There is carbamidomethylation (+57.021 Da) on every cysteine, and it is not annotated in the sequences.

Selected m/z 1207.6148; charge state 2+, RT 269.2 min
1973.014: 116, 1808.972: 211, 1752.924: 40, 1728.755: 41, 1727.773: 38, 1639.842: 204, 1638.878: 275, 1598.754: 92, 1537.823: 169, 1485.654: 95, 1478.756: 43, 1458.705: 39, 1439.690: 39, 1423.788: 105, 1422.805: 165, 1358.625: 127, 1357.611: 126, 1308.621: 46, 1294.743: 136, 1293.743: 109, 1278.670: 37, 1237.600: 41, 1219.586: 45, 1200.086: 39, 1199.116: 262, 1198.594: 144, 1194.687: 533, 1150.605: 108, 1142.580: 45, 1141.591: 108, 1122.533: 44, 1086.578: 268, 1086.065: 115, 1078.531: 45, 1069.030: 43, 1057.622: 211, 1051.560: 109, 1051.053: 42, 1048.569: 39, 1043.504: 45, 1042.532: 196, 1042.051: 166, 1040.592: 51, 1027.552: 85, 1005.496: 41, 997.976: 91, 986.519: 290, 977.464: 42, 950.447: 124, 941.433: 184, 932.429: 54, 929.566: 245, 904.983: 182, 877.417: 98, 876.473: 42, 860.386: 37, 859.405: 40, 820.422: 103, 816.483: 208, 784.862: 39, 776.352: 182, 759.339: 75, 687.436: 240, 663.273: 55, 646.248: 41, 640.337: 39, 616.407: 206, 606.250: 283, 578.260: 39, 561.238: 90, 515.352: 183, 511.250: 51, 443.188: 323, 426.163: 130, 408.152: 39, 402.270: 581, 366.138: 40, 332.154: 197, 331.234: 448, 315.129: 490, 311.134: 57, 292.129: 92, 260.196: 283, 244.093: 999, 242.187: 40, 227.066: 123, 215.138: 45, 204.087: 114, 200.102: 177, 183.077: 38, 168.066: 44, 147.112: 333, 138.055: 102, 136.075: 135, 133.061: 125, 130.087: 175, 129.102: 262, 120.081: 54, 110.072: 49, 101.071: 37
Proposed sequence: DQAQYGLTDEVHQLEATIAALK, probability 99%
PTMs: none
Error: +1.0 ppm
Matched intensity: 77%
Backbone bonds with an ion: 20 of 21
Species: Homo sapiens
Stretches of unproven order: D1-Q2
Assigned peaks: 244.093 [b2] | 402.270 [y4] | 1194.687 [y11] | 315.129 [b3] | 331.234 [y3] | 147.112 [y1] | 443.188 [b4] | 986.519 [y18²⁺] | 260.196 [y2] | 606.250 [b5] | 1638.878 [y15] | 1199.116 [precursor-NH3²⁺] | 129.102 [y1-H2O] | 929.566 [y9] | 687.436 [y7] | 1808.972 [y17] | 1057.622 [y10] | 816.483 [y8] | 616.407 [y6] | 941.433 [b17-H2O²⁺] | 515.352 [y5] | 776.352 [b7] | 904.983 [y17²⁺] | 200.102 [internal-QA] | 130.087 [y1-NH3] | 1537.823 [y14] | 1042.051 [y19-NH3²⁺] | 1422.805 [y13] | 1198.594 [precursor-H2O²⁺] | 1294.743 [y12+i] | 136.075 [imm(Y)] | 426.163 [b4-NH3] | 1358.625 [b12+i] | 1357.611 [b12] | 950.447 [b17²⁺] | 227.066 [b2-NH3] | 1086.065 [y20²⁺] | 1293.743 [y12] | 1141.591 [y21-NH3²⁺] | 877.417 [b8] | 1485.654 [b13] | 292.129 [internal-QY] | 1598.754 [b14] | 997.976 [b18-H2O²⁺] | 759.339 [b7-NH3] | 663.273 [b6] | 1040.592 [y10-NH3] | 110.072 [imm(H)] | 215.138 [internal-LT] | 1069.030 [b20-H2O²⁺] | 876.473 [y16²⁺] | 646.248 [b6-NH3] | 242.187 [y2-H2O] | 859.405 [b8-H2O] | 1727.773 [b15] | 101.071 [imm(Q)] | 860.386 [b8-NH3]

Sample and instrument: The sample was sourced from Homo sapiens. Sample details: material: ejaculated spermatozoa. Enzymatic digestion was performed using trypsin. Precursor fragmentation: HCD.